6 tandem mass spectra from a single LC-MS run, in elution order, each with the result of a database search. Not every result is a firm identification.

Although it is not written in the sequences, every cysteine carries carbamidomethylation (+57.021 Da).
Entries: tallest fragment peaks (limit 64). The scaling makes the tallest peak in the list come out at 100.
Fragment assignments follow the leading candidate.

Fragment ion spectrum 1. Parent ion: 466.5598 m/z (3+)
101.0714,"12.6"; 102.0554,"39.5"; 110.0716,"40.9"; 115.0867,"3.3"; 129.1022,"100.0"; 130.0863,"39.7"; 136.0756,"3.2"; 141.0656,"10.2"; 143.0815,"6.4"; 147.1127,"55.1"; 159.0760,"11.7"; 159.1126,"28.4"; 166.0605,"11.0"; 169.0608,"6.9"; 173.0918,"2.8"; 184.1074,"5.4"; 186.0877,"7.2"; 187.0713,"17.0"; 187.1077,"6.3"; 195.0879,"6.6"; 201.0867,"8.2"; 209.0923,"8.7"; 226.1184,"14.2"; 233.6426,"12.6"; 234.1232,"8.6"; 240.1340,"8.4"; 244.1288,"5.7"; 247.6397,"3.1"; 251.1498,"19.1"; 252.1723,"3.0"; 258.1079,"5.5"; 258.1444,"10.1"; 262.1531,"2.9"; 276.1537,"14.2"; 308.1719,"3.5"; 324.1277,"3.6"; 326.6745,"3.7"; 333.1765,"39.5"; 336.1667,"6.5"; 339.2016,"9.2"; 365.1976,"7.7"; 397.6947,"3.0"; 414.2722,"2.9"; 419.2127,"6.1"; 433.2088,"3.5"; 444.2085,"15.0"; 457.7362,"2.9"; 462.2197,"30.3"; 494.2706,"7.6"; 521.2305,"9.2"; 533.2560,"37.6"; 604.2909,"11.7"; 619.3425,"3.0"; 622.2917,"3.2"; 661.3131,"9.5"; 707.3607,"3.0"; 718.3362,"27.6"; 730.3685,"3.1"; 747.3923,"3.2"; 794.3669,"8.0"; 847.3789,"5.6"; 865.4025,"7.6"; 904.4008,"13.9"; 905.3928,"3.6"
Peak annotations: y1 = 147.1127, y2 = 276.1537, y3 = 333.1765, y4 = 462.2197, y5 = 533.2560, y6 = 604.2909, y7 = 661.3131, y8 = 718.3362, y9 = 847.3789, y10 = 904.4008, y11++ = 521.2305, b2 = 244.1288, b4 = 494.2706, b4++ = 247.6397, b8++ = 397.6947, b9++ = 433.2088, y1-H2O = 129.1022, y1-NH3 = 130.0863, y2-H2O = 258.1444, y4-H2O = 444.2085, b2-H2O = 226.1184, b3-H2O = 339.2016, internal-AA-CO = 115.0867, internal-AA = 143.0815, internal-GE-CO = 159.0760, internal-GE-H2O = 169.0608, internal-AE-CO = 173.0918, internal-GGA = 186.0877, internal-GE = 187.0713, internal-HG = 195.0879, internal-AE = 201.0867, internal-IH = 251.1498, internal-AEG = 258.1079, internal-IHG = 308.1719, internal-HGE = 324.1277, imm(E) = 102.0554, imm(H) = 110.0716
Interpretation: DKIHGEGGAAEGEK, 0.99

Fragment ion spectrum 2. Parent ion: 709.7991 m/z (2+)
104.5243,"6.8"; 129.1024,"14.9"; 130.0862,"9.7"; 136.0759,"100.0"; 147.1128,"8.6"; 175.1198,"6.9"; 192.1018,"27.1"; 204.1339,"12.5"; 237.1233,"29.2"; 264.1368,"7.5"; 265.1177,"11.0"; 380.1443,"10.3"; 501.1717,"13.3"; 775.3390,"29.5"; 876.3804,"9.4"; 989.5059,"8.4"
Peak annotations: y1 = 147.1128, y6 = 775.3390, y7 = 876.3804, b2 = 265.1177, b3 = 380.1443, y1-H2O = 129.1024, y1-NH3 = 130.0862, a2 = 237.1233, internal-PCQD = 501.1717, imm(Y) = 136.0759
Interpretation: YTDYTPCQDQK, 0.99

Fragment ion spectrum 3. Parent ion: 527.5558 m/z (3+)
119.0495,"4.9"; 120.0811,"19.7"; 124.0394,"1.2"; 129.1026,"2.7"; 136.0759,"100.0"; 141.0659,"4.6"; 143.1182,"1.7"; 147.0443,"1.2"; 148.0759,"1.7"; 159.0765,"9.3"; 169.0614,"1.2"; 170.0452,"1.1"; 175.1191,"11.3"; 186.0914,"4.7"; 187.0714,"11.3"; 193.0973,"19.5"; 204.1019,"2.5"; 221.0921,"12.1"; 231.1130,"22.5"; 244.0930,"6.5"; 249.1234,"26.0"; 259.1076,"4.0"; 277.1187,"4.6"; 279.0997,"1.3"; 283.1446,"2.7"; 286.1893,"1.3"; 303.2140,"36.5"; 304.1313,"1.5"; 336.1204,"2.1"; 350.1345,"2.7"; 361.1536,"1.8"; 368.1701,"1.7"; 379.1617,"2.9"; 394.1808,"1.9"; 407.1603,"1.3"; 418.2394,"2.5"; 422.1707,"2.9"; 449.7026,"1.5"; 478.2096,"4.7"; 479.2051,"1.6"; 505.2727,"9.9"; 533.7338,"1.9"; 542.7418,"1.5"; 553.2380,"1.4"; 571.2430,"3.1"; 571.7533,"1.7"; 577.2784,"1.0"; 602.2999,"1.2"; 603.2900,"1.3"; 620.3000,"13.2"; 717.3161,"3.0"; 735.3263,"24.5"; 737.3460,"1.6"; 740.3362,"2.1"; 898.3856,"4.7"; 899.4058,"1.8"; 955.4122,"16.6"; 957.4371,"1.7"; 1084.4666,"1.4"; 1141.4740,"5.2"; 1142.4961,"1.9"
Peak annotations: y1 = 175.1191, y2 = 303.2140, y3 = 418.2394, y4 = 505.2727, y5 = 620.3000, y6 = 735.3263, y6++ = 368.1701, y7 = 898.3856, y7++ = 449.7026, y8 = 955.4122, y8++ = 478.2096, y10 = 1141.4740, y10++ = 571.2430, b2 = 277.1187, y2-NH3 = 286.1893, y6-H2O = 717.3161, b2-H2O = 259.1076, b3-H2O = 422.1707, a2 = 249.1234, internal-GE-CO = 159.0765, internal-GE-H2O = 169.0614, internal-GE = 187.0714, internal-YG-CO = 193.0973, internal-YG = 221.0921, internal-GEG = 244.0930, internal-YD = 279.0997, internal-GYD = 336.1204, internal-YGE = 350.1345, imm(F) = 120.0811, imm(Y) = 136.0759
Interpretation: EFYGEGYDDSDKR, 0.99

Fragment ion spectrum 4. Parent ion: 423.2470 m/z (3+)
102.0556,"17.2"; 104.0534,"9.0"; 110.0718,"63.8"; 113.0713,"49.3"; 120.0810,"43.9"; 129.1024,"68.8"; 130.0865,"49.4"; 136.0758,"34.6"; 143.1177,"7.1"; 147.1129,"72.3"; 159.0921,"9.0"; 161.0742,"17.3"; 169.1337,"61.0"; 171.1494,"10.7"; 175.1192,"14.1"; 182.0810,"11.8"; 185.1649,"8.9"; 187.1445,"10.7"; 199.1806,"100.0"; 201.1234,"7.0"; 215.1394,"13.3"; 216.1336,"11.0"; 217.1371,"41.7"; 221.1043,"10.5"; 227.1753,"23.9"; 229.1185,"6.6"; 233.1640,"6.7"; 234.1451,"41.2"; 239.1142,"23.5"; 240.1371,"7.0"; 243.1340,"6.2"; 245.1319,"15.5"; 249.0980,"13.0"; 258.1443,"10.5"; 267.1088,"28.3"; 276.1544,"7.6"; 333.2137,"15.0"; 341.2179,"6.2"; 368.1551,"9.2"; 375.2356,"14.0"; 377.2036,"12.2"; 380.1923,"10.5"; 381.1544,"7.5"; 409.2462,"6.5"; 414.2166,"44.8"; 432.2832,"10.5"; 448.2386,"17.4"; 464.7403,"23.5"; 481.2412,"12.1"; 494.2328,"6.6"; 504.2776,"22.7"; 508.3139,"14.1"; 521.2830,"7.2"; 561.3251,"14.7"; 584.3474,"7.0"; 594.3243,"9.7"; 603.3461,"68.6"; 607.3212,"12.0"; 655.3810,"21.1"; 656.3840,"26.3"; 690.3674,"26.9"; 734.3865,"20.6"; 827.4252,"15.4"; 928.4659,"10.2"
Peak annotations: y1 = 147.1129, y2 = 276.1544, y3 = 377.2036, y4 = 448.2386, y5 = 561.3251, y6 = 690.3674, y7 = 827.4252, y7++ = 414.2166, y8 = 928.4659, y8++ = 464.7403, y9++ = 521.2830, b2 = 227.1753, y1-H2O = 129.1024, y1-NH3 = 130.0865, y2-H2O = 258.1443, a2 = 199.1806, internal-THE = 368.1551, internal-HEI = 380.1923, internal-LTHE = 481.2412, imm(E) = 102.0556, imm(H) = 110.0718
Interpretation: LLLTHEIATEK, 0.99
Further peaks fit a co-eluting peptide: LMVELSR [z=2] - y1 = 175.1192, b2 = 245.1319, y3 = 375.2356, y4 = 504.2776, y5 = 603.3461, y6 = 734.3865

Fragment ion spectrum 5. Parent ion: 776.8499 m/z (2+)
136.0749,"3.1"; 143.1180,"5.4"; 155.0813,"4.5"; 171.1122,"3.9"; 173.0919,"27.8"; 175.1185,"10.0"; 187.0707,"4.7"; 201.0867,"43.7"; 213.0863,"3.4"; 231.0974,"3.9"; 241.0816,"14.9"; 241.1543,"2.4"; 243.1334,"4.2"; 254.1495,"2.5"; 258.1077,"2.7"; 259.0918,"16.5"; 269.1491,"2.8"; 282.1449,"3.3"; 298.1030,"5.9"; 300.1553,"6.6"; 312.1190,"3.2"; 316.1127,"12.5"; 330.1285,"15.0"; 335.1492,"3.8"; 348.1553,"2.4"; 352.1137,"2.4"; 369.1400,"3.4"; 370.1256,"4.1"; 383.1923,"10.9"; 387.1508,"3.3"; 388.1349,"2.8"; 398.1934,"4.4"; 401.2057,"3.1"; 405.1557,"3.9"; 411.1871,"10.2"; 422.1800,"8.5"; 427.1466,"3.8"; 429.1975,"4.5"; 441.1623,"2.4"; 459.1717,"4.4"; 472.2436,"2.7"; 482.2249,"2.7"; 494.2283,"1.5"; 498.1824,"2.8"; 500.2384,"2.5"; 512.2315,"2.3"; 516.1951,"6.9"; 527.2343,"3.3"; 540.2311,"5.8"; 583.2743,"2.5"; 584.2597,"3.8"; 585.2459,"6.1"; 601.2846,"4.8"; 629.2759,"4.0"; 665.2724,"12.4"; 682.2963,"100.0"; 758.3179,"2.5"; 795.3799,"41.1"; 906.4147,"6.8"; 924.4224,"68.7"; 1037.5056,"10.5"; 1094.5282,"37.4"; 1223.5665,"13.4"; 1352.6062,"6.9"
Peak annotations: y1 = 175.1185, y2 = 335.1492, y3 = 422.1800, y4 = 585.2459, y5 = 682.2963, y6 = 795.3799, y6++ = 398.1934, y7 = 924.4224, y8 = 1037.5056, y9 = 1094.5282, y10 = 1223.5665, y11 = 1352.6062, b2 = 201.0867, b3 = 330.1285, b4 = 459.1717, b5 = 516.1951, b6 = 629.2759, b7 = 758.3179, y3-NH3 = 405.1557, y5-NH3 = 665.2724, y7-H2O = 906.4147, b3-H2O = 312.1190, b4-H2O = 441.1623, b5-H2O = 498.1824, a2 = 173.0919, a6 = 601.2846, internal-GI-CO = 143.1180, internal-GI = 171.1122, internal-EG = 187.0707, internal-EE-CO = 231.0974, internal-EE-H2O = 241.0816, internal-IE = 243.1334, internal-EE = 259.0918, internal-EGI-H2O = 282.1449, internal-EEG-H2O = 298.1030, internal-EGI = 300.1553, internal-EEG = 316.1127, internal-PYS = 348.1553, internal-EEE-H2O = 370.1256, internal-EEE = 388.1349, internal-EEGI = 429.1975, imm(Y) = 136.0749
Interpretation: AEEEGIELPYSCR, 0.70 / AEEEGLELPYSCR, 0.30

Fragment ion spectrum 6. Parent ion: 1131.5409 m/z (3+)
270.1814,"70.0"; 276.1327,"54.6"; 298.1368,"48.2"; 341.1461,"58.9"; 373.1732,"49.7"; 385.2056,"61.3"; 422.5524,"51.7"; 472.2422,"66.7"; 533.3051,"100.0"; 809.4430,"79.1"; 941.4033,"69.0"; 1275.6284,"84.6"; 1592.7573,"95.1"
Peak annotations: y5 = 533.3051, y7 = 809.4430, y11 = 1275.6284, y14 = 1592.7573, b3 = 270.1814, b4 = 385.2056, b5 = 472.2422, internal-FQ = 276.1327, internal-PQD = 341.1461
Interpretation: GLVDSLFQAPQDAGTHYAVM[Oxidation]SSYEYLSTGLR, 0.60

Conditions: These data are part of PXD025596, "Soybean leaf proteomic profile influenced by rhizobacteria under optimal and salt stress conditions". The sample was taken from Glycine max. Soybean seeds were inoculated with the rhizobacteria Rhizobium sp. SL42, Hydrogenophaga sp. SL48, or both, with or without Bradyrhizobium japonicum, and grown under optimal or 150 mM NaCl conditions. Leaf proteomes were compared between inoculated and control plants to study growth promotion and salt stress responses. Conditions of this sample: material: leaf; setting: growth chamber, vermiculite; time: 28 days after planting. Proteolysis was carried out with trypsin. Instrument used: Q Exactive HF.